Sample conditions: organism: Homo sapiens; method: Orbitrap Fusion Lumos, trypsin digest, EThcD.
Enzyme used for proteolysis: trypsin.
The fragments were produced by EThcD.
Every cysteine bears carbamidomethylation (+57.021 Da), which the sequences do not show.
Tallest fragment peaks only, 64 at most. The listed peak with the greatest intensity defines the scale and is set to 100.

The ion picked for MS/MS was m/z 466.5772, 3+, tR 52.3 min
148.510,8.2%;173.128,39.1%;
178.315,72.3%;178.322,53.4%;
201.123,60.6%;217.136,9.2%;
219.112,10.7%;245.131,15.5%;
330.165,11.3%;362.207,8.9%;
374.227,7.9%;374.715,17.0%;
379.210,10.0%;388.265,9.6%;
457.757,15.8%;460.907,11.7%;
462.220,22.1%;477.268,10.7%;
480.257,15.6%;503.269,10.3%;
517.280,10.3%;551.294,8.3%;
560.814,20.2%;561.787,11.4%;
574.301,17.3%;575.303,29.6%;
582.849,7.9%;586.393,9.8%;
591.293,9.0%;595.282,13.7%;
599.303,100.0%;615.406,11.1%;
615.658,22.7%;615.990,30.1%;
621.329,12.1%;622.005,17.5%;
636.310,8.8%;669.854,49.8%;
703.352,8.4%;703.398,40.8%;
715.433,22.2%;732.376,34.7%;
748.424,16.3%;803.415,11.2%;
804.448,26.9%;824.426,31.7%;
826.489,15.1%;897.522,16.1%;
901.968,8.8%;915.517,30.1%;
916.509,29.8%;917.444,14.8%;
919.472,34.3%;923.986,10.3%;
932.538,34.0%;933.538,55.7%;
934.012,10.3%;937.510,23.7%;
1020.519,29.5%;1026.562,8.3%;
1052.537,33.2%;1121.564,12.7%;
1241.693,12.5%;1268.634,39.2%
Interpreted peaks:
173.128 → a2
201.123 → b2
330.165 → b3
379.210 → z3
462.220 → c4
477.268 → y8^2
480.257 → z4
575.303 → c5
591.293 → z10^2
595.282 → z5
599.303 → y10^2
703.398 → c6
804.448 → c7
824.426 → z7
919.472 → c8
937.510 → z8
1020.519 → c9
1052.537 → z9
1121.564 → c10
1268.634 → c11
Likeliest peptide: SIEDLKTDTTFK
ID confidence: 99%
PTMs: none
Monoisotopic mass: 1396.7086 Da
Mass error: +0.9 ppm
Explained intensity: 42%
Measured neutral mass: 1396.710 Da
Order not shown by the fragments: S1-I2